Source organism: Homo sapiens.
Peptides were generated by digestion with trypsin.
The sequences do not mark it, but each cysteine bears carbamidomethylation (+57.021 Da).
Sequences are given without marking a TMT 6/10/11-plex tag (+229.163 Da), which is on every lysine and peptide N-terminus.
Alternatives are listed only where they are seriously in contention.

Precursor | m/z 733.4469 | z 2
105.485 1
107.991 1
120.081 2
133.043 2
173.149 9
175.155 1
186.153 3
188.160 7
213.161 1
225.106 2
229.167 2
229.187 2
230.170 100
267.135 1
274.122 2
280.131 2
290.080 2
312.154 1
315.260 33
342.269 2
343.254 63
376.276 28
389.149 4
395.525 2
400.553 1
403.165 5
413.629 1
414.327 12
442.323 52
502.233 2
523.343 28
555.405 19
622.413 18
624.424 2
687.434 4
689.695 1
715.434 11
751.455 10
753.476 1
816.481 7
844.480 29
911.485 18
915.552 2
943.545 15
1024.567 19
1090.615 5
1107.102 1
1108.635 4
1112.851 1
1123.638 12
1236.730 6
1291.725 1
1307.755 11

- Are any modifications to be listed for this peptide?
  None.

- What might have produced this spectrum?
  LVLCEVFK
Confidence in the match: 0.99

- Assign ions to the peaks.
  tag ion	230.17
b1	343.25
b2	442.32
a1	315.26
b5	844.48
y2	523.34
y1	376.28
b3	555.41
y6	1024.57
y5	911.49
y3	622.41
b6	943.55
y7	1123.64
a2	414.33
b4	715.43
y4	751.46
a5	816.48
b7	1090.62
LCE internal	403.17
CEV internal	389.15
a6	915.55
Imm-C(cam)	133.04
CE internal	290.08
Imm-F	120.08
VLCE internal	502.23
LC internal	274.12
VL internal	213.16

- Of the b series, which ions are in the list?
  b1, b2, b3, b4, b5, b6 and b7.

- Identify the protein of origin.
  Glutamine synthetase (GLUL, P15104), residues 96 to 103.

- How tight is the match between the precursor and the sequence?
  Expected m/z 733.4463; deviation +0.8 ppm.

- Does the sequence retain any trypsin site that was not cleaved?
  Missed sites: 0.